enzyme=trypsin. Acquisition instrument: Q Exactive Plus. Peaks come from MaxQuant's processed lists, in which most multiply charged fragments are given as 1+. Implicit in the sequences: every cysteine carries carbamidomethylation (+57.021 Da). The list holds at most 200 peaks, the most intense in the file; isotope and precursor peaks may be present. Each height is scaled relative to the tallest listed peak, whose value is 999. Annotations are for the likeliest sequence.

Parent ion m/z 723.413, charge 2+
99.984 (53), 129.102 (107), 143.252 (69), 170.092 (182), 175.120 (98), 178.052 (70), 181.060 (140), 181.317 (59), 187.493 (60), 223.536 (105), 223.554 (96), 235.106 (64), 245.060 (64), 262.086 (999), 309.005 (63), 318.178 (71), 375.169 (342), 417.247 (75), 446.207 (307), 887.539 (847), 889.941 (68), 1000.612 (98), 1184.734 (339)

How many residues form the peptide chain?
Residues: 13.

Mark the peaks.
b2 262.086, y8 887.539, b3 375.169, y11 1184.734, b4 446.207, y1-H2O 129.102, y9 1000.612, y4 417.247, y3 318.178, b2-NH3 245.060

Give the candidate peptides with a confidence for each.
NM(ox)LALPFLLVGNK 99%